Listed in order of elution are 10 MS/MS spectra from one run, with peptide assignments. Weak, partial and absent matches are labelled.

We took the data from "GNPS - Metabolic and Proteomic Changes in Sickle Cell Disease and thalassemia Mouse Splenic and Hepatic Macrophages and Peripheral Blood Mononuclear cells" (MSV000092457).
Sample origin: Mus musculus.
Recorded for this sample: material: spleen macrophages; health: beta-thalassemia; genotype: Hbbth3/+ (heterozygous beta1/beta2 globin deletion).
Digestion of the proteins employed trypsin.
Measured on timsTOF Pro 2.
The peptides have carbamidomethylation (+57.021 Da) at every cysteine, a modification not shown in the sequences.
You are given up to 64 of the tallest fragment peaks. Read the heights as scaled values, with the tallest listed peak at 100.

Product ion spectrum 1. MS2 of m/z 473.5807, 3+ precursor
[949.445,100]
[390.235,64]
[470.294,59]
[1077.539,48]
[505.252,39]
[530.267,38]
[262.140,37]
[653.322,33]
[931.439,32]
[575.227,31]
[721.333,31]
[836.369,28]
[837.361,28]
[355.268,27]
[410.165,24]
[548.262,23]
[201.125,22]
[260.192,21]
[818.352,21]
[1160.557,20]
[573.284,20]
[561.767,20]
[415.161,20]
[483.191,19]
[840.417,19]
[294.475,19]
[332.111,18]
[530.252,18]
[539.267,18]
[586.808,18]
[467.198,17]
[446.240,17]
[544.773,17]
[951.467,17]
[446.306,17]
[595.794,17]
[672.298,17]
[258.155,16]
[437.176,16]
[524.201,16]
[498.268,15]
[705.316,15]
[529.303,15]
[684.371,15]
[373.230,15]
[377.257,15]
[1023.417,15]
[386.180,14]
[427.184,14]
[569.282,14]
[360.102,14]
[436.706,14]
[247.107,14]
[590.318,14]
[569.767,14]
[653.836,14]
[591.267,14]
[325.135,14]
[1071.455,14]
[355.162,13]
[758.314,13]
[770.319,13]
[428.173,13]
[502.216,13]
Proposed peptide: LDIKLDSEDKDK
How sure: 99%
Modified residues: none | Intensity explained: 45% | Bonds covered: 8 of 11 | Species: Mus musculus
Peak annotations:
[949.445,100] (y8)
[390.235,64] (y3)
[470.294,59] (b4)
[1077.539,48] (y9)
[505.252,39] (y4)
[530.267,38] (y9-H2O++)
[262.140,37] (y2)
[653.322,33] (y11++)
[931.439,32] (y8-H2O)
[575.227,31] (?)
[721.333,31] (y6)
[836.369,28] (y7)
[837.361,28] (?)
[355.268,27] (internal-IKL)
[410.165,24] (y7-NH3++)
[548.262,23] (?)
[201.125,22] (a2)
[260.192,21] (?)
[818.352,21] (y7-H2O)
[1160.557,20] (?)
[573.284,20] (?)
[561.767,20] (?)
[415.161,20] (?)
[483.191,19] (?)
[840.417,19] (?)
[294.475,19] (?)
[332.111,18] (?)
[530.252,18] (?)
[539.267,18] (y9++)
[586.808,18] (y10-H2O++)
[467.198,17] (?)
[446.240,17] (?)
[544.773,17] (?)
[951.467,17] (?)
[446.306,17] (?)
[595.794,17] (?)
[672.298,17] (?)
[258.155,16] (?)
[437.176,16] (?)
[524.201,16] (?)
[498.268,15] (?)
[705.316,15] (?)
[529.303,15] (?)
[684.371,15] (?)
[373.230,15] (?)
[377.257,15] (?)
[1023.417,15] (?)
[386.180,14] (?)
[427.184,14] (?)
[569.282,14] (?)
[360.102,14] (?)
[436.706,14] (?)
[247.107,14] (?)
[590.318,14] (?)
[569.767,14] (?)
[653.836,14] (?)
[591.267,14] (?)
[325.135,14] (?)
[1071.455,14] (?)
[355.162,13] (?)
[758.314,13] (?)
[770.319,13] (?)
[428.173,13] (?)
[502.216,13] (?)

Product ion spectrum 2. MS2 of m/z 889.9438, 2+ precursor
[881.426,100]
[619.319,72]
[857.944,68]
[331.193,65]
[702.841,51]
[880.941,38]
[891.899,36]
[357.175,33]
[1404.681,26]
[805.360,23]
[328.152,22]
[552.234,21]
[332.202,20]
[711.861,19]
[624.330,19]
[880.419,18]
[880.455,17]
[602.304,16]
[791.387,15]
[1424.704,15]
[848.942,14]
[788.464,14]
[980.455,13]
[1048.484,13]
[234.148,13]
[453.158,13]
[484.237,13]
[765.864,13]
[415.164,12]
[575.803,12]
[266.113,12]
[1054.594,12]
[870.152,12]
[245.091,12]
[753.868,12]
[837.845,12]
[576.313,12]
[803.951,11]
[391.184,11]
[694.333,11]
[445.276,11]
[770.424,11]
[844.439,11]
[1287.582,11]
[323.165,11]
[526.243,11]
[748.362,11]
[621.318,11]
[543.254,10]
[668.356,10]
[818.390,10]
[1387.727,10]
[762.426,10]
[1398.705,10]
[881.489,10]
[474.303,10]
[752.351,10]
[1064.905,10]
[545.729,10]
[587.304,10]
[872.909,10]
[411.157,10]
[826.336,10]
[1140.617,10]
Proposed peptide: VGHSTAHDEIIPM(ox)SIR
How sure: 90%
Modified residues: oxidation on M13 | Intensity explained: 34% | Bonds covered: 4 of 15 | Species: Mus musculus
Peak annotations:
[881.426,100] (precursor-NH3++)
[619.319,72] (y5)
[857.944,68] (precursor-CH4SO++)
[331.193,65] (?)
[702.841,51] (b13++)
[880.941,38] (precursor-H2O++)
[891.899,36] (?)
[357.175,33] (?)
[1404.681,26] (b13)
[805.360,23] (b8)
[328.152,22] (?)
[552.234,21] (?)
[332.202,20] (?)
[711.861,19] (?)
[624.330,19] (?)
[880.419,18] (?)
[880.455,17] (?)
[602.304,16] (y5-NH3)
[791.387,15] (?)
[1424.704,15] (?)
[848.942,14] (?)
[788.464,14] (?)
[980.455,13] (?)
[1048.484,13] (?)
[234.148,13] (?)
[453.158,13] (?)
[484.237,13] (?)
[765.864,13] (?)
[415.164,12] (?)
[575.803,12] (?)
[266.113,12] (?)
[1054.594,12] (?)
[870.152,12] (?)
[245.091,12] (?)
[753.868,12] (?)
[837.845,12] (?)
[576.313,12] (?)
[803.951,11] (?)
[391.184,11] (?)
[694.333,11] (?)
[445.276,11] (?)
[770.424,11] (?)
[844.439,11] (?)
[1287.582,11] (?)
[323.165,11] (?)
[526.243,11] (?)
[748.362,11] (?)
[621.318,11] (?)
[543.254,10] (?)
[668.356,10] (?)
[818.390,10] (?)
[1387.727,10] (?)
[762.426,10] (?)
[1398.705,10] (y12)
[881.489,10] (?)
[474.303,10] (?)
[752.351,10] (?)
[1064.905,10] (?)
[545.729,10] (?)
[587.304,10] (?)
[872.909,10] (?)
[411.157,10] (?)
[826.336,10] (?)
[1140.617,10] (?)

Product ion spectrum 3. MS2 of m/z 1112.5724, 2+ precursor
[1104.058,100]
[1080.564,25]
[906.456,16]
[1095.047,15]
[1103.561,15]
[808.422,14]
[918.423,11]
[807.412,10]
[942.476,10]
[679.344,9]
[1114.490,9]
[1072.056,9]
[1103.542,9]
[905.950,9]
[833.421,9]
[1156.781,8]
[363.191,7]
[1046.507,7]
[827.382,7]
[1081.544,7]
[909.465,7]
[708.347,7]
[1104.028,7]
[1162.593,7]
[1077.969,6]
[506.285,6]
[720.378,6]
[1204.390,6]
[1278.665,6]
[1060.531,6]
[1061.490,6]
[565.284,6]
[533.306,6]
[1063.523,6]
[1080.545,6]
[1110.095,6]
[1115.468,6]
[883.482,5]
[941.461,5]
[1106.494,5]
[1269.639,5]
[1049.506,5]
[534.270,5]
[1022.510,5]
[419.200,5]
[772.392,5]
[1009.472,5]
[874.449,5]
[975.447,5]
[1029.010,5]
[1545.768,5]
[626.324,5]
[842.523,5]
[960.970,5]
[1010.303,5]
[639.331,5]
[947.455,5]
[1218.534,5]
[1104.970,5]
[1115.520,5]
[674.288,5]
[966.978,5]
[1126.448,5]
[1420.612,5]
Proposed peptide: QTIAHQQQQLTNLQM(ox)AAQR
How sure: 90%
Modified residues: oxidation on M15 | Intensity explained: 48% | Bonds covered: 7 of 18 | Species: Mus musculus
Peak annotations:
[1104.058,100] (precursor-NH3++)
[1080.564,25] (precursor-CH4SO++)
[906.456,16] (y15++ isotope)
[1095.047,15] (?)
[1103.561,15] (precursor-H2O++)
[808.422,14] (b14-NH3++)
[918.423,11] (b8-NH3)
[807.412,10] (b7)
[942.476,10] (?)
[679.344,9] (b6)
[1114.490,9] (?)
[1072.056,9] (?)
[1103.542,9] (?)
[905.950,9] (y15++)
[833.421,9] (y7)
[1156.781,8] (?)
[363.191,7] (?)
[1046.507,7] (b9-NH3)
[827.382,7] (?)
[1081.544,7] (?)
[909.465,7] (y16-CH4SO++)
[708.347,7] (?)
[1104.028,7] (?)
[1162.593,7] (?)
[1077.969,6] (?)
[506.285,6] (?)
[720.378,6] (?)
[1204.390,6] (?)
[1278.665,6] (?)
[1060.531,6] (?)
[1061.490,6] (?)
[565.284,6] (?)
[533.306,6] (?)
[1063.523,6] (b9)
[1080.545,6] (?)
[1110.095,6] (?)
[1115.468,6] (?)
[883.482,5] (?)
[941.461,5] (y16++)
[1106.494,5] (?)
[1269.639,5] (?)
[1049.506,5] (?)
[534.270,5] (b5-NH3)
[1022.510,5] (?)
[419.200,5] (?)
[772.392,5] (?)
[1009.472,5] (?)
[874.449,5] (?)
[975.447,5] (?)
[1029.010,5] (?)
[1545.768,5] (y13)
[626.324,5] (?)
[842.523,5] (?)
[960.970,5] (?)
[1010.303,5] (?)
[639.331,5] (b11++)
[947.455,5] (y8)
[1218.534,5] (?)
[1104.970,5] (?)
[1115.520,5] (?)
[674.288,5] (?)
[966.978,5] (?)
[1126.448,5] (?)
[1420.612,5] (?)

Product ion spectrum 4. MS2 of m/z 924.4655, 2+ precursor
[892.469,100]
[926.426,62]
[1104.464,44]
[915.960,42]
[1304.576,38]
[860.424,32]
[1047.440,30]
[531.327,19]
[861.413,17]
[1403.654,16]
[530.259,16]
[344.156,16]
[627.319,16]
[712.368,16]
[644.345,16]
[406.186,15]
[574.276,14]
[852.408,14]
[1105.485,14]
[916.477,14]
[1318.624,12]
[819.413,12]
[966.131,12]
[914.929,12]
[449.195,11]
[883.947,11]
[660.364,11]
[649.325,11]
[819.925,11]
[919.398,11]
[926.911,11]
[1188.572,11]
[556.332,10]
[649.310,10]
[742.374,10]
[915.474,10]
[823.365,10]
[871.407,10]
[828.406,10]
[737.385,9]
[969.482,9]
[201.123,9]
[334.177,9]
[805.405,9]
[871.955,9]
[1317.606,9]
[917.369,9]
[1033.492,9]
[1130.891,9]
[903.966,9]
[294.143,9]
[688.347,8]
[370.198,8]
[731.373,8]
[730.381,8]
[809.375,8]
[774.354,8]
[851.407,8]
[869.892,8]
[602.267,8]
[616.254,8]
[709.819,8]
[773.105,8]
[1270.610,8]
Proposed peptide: LNRQDSM(ox)LVDELRDK
How sure: 90%
Modified residues: oxidation on M7 | Intensity explained: 25% | Bonds covered: 4 of 14 | Species: Mus musculus
Peak annotations:
[892.469,100] (precursor-CH4SO++)
[926.426,62] (?)
[1104.464,44] (?)
[915.960,42] (precursor-NH3++)
[1304.576,38] (?)
[860.424,32] (?)
[1047.440,30] (?)
[531.327,19] (y4)
[861.413,17] (?)
[1403.654,16] (?)
[530.259,16] (?)
[344.156,16] (?)
[627.319,16] (b5)
[712.368,16] (?)
[644.345,16] (?)
[406.186,15] (?)
[574.276,14] (?)
[852.408,14] (?)
[1105.485,14] (?)
[916.477,14] (?)
[1318.624,12] (y11-H2O)
[819.413,12] (?)
[966.131,12] (?)
[914.929,12] (?)
[449.195,11] (?)
[883.947,11] (?)
[660.364,11] (y5)
[649.325,11] (?)
[819.925,11] (?)
[919.398,11] (?)
[926.911,11] (?)
[1188.572,11] (b10)
[556.332,10] (?)
[649.310,10] (?)
[742.374,10] (?)
[915.474,10] (precursor-H2O++)
[823.365,10] (?)
[871.407,10] (?)
[828.406,10] (?)
[737.385,9] (?)
[969.482,9] (?)
[201.123,9] (?)
[334.177,9] (?)
[805.405,9] (?)
[871.955,9] (?)
[1317.606,9] (b11)
[917.369,9] (?)
[1033.492,9] (?)
[1130.891,9] (?)
[903.966,9] (?)
[294.143,9] (?)
[688.347,8] (?)
[370.198,8] (?)
[731.373,8] (?)
[730.381,8] (?)
[809.375,8] (?)
[774.354,8] (?)
[851.407,8] (b14++)
[869.892,8] (?)
[602.267,8] (?)
[616.254,8] (?)
[709.819,8] (?)
[773.105,8] (?)
[1270.610,8] (?)

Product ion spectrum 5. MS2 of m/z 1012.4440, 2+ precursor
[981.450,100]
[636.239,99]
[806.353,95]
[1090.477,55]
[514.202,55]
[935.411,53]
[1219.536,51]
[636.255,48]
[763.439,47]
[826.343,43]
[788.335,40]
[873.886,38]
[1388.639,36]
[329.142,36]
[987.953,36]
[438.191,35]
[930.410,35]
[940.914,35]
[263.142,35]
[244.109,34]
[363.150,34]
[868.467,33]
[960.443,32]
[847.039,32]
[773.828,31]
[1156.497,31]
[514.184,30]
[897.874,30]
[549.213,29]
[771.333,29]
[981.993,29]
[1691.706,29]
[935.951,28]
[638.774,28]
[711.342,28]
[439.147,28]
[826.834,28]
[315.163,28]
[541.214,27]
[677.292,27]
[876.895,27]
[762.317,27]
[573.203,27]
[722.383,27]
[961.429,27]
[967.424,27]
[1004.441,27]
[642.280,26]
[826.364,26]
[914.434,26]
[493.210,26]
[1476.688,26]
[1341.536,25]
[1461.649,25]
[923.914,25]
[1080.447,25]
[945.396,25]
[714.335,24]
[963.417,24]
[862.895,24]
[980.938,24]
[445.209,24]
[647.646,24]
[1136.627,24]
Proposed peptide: YKYVEDYEQGLSGETDQ
How sure: 90%
Modified residues: none | Intensity explained: 19% | Bonds covered: 7 of 16 | Species: Mus musculus
Peak annotations:
[981.450,100] (?)
[636.239,99] (?)
[806.353,95] (y8)
[1090.477,55] (b8)
[514.202,55] (?)
[935.411,53] (?)
[1219.536,51] (?)
[636.255,48] (y6)
[763.439,47] (?)
[826.343,43] (?)
[788.335,40] (y8-H2O)
[873.886,38] (?)
[1388.639,36] (b11)
[329.142,36] (?)
[987.953,36] (?)
[438.191,35] (?)
[930.410,35] (b16-H2O++)
[940.914,35] (?)
[263.142,35] (?)
[244.109,34] (?)
[363.150,34] (y3)
[868.467,33] (?)
[960.443,32] (?)
[847.039,32] (?)
[773.828,31] (?)
[1156.497,31] (?)
[514.184,30] (?)
[897.874,30] (?)
[549.213,29] (y5)
[771.333,29] (?)
[981.993,29] (?)
[1691.706,29] (?)
[935.951,28] (?)
[638.774,28] (?)
[711.342,28] (?)
[439.147,28] (?)
[826.834,28] (?)
[315.163,28] (?)
[541.214,27] (?)
[677.292,27] (?)
[876.895,27] (?)
[762.317,27] (?)
[573.203,27] (?)
[722.383,27] (?)
[961.429,27] (b7)
[967.424,27] (?)
[1004.441,27] (?)
[642.280,26] (?)
[826.364,26] (?)
[914.434,26] (?)
[493.210,26] (?)
[1476.688,26] (?)
[1341.536,25] (y12)
[1461.649,25] (?)
[923.914,25] (?)
[1080.447,25] (?)
[945.396,25] (?)
[714.335,24] (?)
[963.417,24] (?)
[862.895,24] (?)
[980.938,24] (?)
[445.209,24] (?)
[647.646,24] (?)
[1136.627,24] (?)

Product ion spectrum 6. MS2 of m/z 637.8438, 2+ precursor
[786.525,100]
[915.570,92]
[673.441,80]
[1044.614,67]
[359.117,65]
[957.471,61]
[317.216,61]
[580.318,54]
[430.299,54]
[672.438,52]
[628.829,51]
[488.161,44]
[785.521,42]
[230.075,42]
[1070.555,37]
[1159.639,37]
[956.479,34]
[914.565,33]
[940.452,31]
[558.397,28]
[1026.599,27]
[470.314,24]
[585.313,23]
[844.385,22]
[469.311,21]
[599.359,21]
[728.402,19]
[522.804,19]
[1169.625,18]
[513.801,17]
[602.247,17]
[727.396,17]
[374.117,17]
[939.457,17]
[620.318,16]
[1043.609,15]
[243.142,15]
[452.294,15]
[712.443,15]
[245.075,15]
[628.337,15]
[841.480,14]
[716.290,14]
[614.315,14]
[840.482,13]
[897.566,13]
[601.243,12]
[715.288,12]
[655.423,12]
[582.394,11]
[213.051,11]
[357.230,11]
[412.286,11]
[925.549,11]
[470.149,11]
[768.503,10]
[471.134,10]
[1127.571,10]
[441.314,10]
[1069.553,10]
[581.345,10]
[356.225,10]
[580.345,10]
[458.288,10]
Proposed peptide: KGGILADDMGLGK
How sure: 70%
Next best: another sequence or form, probability 30%
Peak annotations:
[786.525,100] (?)
[915.570,92] (?)
[673.441,80] (?)
[1044.614,67] (?)
[359.117,65] (?)
[957.471,61] (?)
[317.216,61] (y3)
[580.318,54] (?)
[430.299,54] (?)
[672.438,52] (?)
[628.829,51] (precursor-H2O++)
[488.161,44] (?)
[785.521,42] (?)
[230.075,42] (?)
[1070.555,37] (?)
[1159.639,37] (?)
[956.479,34] (?)
[914.565,33] (?)
[940.452,31] (b10-H2O)
[558.397,28] (?)
[1026.599,27] (?)
[470.314,24] (?)
[585.313,23] (?)
[844.385,22] (?)
[469.311,21] (b5)
[599.359,21] (?)
[728.402,19] (?)
[522.804,19] (?)
[1169.625,18] (?)
[513.801,17] (?)
[602.247,17] (?)
[727.396,17] (?)
[374.117,17] (?)
[939.457,17] (?)
[620.318,16] (?)
[1043.609,15] (?)
[243.142,15] (b3)
[452.294,15] (?)
[712.443,15] (?)
[245.075,15] (?)
[628.337,15] (?)
[841.480,14] (?)
[716.290,14] (?)
[614.315,14] (?)
[840.482,13] (?)
[897.566,13] (?)
[601.243,12] (?)
[715.288,12] (?)
[655.423,12] (?)
[582.394,11] (?)
[213.051,11] (?)
[357.230,11] (?)
[412.286,11] (?)
[925.549,11] (?)
[470.149,11] (?)
[768.503,10] (?)
[471.134,10] (?)
[1127.571,10] (?)
[441.314,10] (a5)
[1069.553,10] (?)
[581.345,10] (?)
[356.225,10] (b4)
[580.345,10] (?)
[458.288,10] (?)

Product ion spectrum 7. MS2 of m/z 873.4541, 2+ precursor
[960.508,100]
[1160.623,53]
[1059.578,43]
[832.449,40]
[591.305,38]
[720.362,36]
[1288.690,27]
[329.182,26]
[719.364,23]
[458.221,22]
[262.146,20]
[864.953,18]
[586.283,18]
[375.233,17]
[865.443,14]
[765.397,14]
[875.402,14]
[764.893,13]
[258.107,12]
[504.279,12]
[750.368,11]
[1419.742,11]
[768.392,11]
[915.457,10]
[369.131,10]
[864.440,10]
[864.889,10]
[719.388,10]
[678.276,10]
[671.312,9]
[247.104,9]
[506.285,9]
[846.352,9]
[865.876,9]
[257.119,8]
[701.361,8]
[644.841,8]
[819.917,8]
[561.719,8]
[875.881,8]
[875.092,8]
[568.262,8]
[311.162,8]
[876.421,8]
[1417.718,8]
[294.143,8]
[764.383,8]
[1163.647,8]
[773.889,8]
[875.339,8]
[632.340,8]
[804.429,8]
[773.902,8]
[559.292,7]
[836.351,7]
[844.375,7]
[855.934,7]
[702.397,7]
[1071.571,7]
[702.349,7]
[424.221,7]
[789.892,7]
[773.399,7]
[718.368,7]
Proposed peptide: SLQEQTVQLQSELSR
How sure: 99%
Modified residues: none | Intensity explained: 62% | Bonds covered: 12 of 14 | Species: Mus musculus
Peak annotations:
[960.508,100] (y8)
[1160.623,53] (y10)
[1059.578,43] (y9)
[832.449,40] (y7)
[591.305,38] (y5)
[720.362,36] (?)
[1288.690,27] (y11)
[329.182,26] (b3)
[719.364,23] (y6)
[458.221,22] (b4)
[262.146,20] (y2)
[864.953,18] (precursor-NH3++)
[586.283,18] (b5)
[375.233,17] (y3)
[865.443,14] (?)
[765.397,14] (y13-NH3++ isotope)
[875.402,14] (?)
[764.893,13] (y13-NH3++)
[258.107,12] (internal-QE)
[504.279,12] (y4)
[750.368,11] (?)
[1419.742,11] (?)
[768.392,11] (b7-H2O)
[915.457,10] (?)
[369.131,10] (?)
[864.440,10] (precursor-H2O++)
[864.889,10] (?)
[719.388,10] (?)
[678.276,10] (?)
[671.312,9] (?)
[247.104,9] (?)
[506.285,9] (?)
[846.352,9] (?)
[865.876,9] (?)
[257.119,8] (?)
[701.361,8] (y6-H2O)
[644.841,8] (y11++)
[819.917,8] (?)
[561.719,8] (?)
[875.881,8] (?)
[875.092,8] (?)
[568.262,8] (b5-H2O)
[311.162,8] (?)
[876.421,8] (?)
[1417.718,8] (y12)
[294.143,8] (?)
[764.383,8] (y13-H2O++)
[1163.647,8] (?)
[773.889,8] (?)
[875.339,8] (?)
[632.340,8] (?)
[804.429,8] (?)
[773.902,8] (y13++ isotope)
[559.292,7] (?)
[836.351,7] (?)
[844.375,7] (?)
[855.934,7] (?)
[702.397,7] (?)
[1071.571,7] (?)
[702.349,7] (y6-NH3)
[424.221,7] (?)
[789.892,7] (?)
[773.399,7] (y13++)
[718.368,7] (?)

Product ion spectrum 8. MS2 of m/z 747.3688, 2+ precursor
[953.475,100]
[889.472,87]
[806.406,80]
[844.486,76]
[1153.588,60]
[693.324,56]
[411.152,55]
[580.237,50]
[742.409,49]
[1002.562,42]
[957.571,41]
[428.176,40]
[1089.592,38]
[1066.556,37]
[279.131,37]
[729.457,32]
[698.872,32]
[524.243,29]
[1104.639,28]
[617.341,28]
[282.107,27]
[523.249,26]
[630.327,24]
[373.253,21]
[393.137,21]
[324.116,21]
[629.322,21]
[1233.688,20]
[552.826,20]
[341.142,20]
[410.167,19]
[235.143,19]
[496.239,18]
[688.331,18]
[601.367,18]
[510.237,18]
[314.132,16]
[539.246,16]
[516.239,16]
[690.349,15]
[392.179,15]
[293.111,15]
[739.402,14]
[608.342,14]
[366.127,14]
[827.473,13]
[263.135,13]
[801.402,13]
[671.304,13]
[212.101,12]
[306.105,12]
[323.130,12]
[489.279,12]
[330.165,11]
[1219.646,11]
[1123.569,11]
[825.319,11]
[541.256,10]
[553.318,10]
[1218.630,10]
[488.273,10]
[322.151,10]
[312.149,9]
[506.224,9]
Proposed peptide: NPESLFLLEEM(ox)R
How sure: 99%
Modified residues: oxidation on M11 | Intensity explained: 59% | Bonds covered: 9 of 11 | Species: Mus musculus
Peak annotations:
[953.475,100] (y7)
[889.472,87] (y7-CH4SO)
[806.406,80] (y6)
[844.486,76] (?)
[1153.588,60] (y9)
[693.324,56] (y5)
[411.152,55] (b4-NH3)
[580.237,50] (y4)
[742.409,49] (y6-CH4SO)
[1002.562,42] (y8-CH4SO)
[957.571,41] (?)
[428.176,40] (b4)
[1089.592,38] (y9-CH4SO)
[1066.556,37] (y8)
[279.131,37] (?)
[729.457,32] (?)
[698.872,32] (?)
[524.243,29] (b5-NH3)
[1104.639,28] (?)
[617.341,28] (?)
[282.107,27] (?)
[523.249,26] (b5-H2O)
[630.327,24] (?)
[373.253,21] (?)
[393.137,21] (?)
[324.116,21] (b3-NH3)
[629.322,21] (y5-CH4SO)
[1233.688,20] (?)
[552.826,20] (?)
[341.142,20] (b3)
[410.167,19] (b4-H2O)
[235.143,19] (?)
[496.239,18] (?)
[688.331,18] (b6)
[601.367,18] (?)
[510.237,18] (?)
[314.132,16] (internal-PES)
[539.246,16] (?)
[516.239,16] (y4-CH4SO)
[690.349,15] (y11++)
[392.179,15] (?)
[293.111,15] (?)
[739.402,14] (?)
[608.342,14] (?)
[366.127,14] (?)
[827.473,13] (?)
[263.135,13] (?)
[801.402,13] (b7)
[671.304,13] (b6-NH3)
[212.101,12] (b2)
[306.105,12] (?)
[323.130,12] (b3-H2O)
[489.279,12] (?)
[330.165,11] (internal-ESL)
[1219.646,11] (?)
[1123.569,11] (?)
[825.319,11] (?)
[541.256,10] (b5)
[553.318,10] (?)
[1218.630,10] (y10-CH4SO)
[488.273,10] (?)
[322.151,10] (y2)
[312.149,9] (?)
[506.224,9] (?)

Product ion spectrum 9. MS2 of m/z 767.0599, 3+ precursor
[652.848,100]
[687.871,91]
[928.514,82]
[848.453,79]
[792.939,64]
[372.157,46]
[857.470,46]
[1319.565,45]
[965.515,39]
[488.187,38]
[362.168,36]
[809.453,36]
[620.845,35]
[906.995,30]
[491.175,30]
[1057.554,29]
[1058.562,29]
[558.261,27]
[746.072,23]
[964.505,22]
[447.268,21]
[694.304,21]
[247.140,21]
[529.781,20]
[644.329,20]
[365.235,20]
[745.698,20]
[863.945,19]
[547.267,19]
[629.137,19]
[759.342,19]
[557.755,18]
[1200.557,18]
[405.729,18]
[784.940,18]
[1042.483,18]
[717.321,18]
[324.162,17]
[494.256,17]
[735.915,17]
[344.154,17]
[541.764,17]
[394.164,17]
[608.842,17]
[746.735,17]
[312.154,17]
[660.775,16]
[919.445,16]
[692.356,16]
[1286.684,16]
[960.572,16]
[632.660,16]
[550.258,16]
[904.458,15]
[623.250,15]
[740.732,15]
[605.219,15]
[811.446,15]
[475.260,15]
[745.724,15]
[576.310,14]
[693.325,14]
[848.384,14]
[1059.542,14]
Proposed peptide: (pyro)-QLM(ox)DVEPIHSDILLETYKR
How sure: 90%
Modified residues: cyclisation to pyroglutamate on the N-terminus and oxidation on M3 | Intensity explained: 29% | Bonds covered: 7 of 18
Peak annotations:
[652.848,100] (?)
[687.871,91] (y11++)
[928.514,82] (?)
[848.453,79] (y14-H2O++)
[792.939,64] (y13++)
[372.157,46] (b3)
[857.470,46] (y14++)
[1319.565,45] (?)
[965.515,39] (?)
[488.187,38] (?)
[362.168,36] (?)
[809.453,36] (y6)
[620.845,35] (?)
[906.995,30] (y15++)
[491.175,30] (?)
[1057.554,29] (?)
[1058.562,29] (?)
[558.261,27] (?)
[746.072,23] (?)
[964.505,22] (y16++)
[447.268,21] (?)
[694.304,21] (?)
[247.140,21] (?)
[529.781,20] (?)
[644.329,20] (?)
[365.235,20] (?)
[745.698,20] (?)
[863.945,19] (?)
[547.267,19] (?)
[629.137,19] (?)
[759.342,19] (?)
[557.755,18] (?)
[1200.557,18] (b11-CH4SO)
[405.729,18] (?)
[784.940,18] (?)
[1042.483,18] (?)
[717.321,18] (?)
[324.162,17] (?)
[494.256,17] (?)
[735.915,17] (?)
[344.154,17] (?)
[541.764,17] (?)
[394.164,17] (?)
[608.842,17] (?)
[746.735,17] (?)
[312.154,17] (?)
[660.775,16] (?)
[919.445,16] (?)
[692.356,16] (y17+++)
[1286.684,16] (?)
[960.572,16] (?)
[632.660,16] (?)
[550.258,16] (internal-PIHSD)
[904.458,15] (?)
[623.250,15] (?)
[740.732,15] (?)
[605.219,15] (?)
[811.446,15] (?)
[475.260,15] (?)
[745.724,15] (precursor-CH4SO+++)
[576.310,14] (?)
[693.325,14] (?)
[848.384,14] (?)
[1059.542,14] (?)

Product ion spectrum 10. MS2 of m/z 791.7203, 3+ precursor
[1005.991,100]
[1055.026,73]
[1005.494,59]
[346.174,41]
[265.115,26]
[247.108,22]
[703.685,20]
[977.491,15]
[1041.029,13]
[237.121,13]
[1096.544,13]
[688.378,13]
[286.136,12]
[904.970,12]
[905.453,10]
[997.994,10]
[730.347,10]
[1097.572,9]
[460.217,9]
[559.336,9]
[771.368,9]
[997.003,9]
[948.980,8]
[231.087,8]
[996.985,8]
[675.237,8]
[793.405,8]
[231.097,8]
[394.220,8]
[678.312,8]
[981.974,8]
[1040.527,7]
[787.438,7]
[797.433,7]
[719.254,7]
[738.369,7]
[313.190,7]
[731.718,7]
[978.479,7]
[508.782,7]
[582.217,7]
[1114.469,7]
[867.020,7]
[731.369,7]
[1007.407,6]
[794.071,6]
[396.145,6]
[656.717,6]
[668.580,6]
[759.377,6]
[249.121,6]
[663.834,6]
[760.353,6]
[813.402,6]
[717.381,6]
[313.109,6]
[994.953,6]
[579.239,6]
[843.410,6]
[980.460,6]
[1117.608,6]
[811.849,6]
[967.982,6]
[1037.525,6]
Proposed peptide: YTVGGSETFDSLTDLVEHFKK
How sure: 90%
Modified residues: none | Intensity explained: 57% | Bonds covered: 6 of 20 | Species: Mus musculus
Peak annotations:
[1005.991,100] (y18++ isotope)
[1055.026,73] (y19++)
[1005.494,59] (y18++)
[346.174,41] (b3-H2O)
[265.115,26] (b2)
[247.108,22] (b2-H2O)
[703.685,20] (y19+++)
[977.491,15] (?)
[1041.029,13] (?)
[237.121,13] (a2)
[1096.544,13] (y20-H2O++)
[688.378,13] (y5)
[286.136,12] (?)
[904.970,12] (y15++)
[905.453,10] (?)
[997.994,10] (?)
[730.347,10] (?)
[1097.572,9] (?)
[460.217,9] (b5-H2O)
[559.336,9] (y4)
[771.368,9] (?)
[997.003,9] (?)
[948.980,8] (?)
[231.087,8] (?)
[996.985,8] (y18-NH3++)
[675.237,8] (?)
[793.405,8] (?)
[231.097,8] (internal-ET)
[394.220,8] (y6++)
[678.312,8] (?)
[981.974,8] (?)
[1040.527,7] (?)
[787.438,7] (y6)
[797.433,7] (?)
[719.254,7] (?)
[738.369,7] (?)
[313.190,7] (?)
[731.718,7] (?)
[978.479,7] (?)
[508.782,7] (?)
[582.217,7] (?)
[1114.469,7] (?)
[867.020,7] (?)
[731.369,7] (?)
[1007.407,6] (?)
[794.071,6] (?)
[396.145,6] (?)
[656.717,6] (?)
[668.580,6] (?)
[759.377,6] (?)
[249.121,6] (internal-TF)
[663.834,6] (?)
[760.353,6] (?)
[813.402,6] (?)
[717.381,6] (?)
[313.109,6] (?)
[994.953,6] (?)
[579.239,6] (?)
[843.410,6] (?)
[980.460,6] (?)
[1117.608,6] (?)
[811.849,6] (?)
[967.982,6] (y17-H2O++)
[1037.525,6] (?)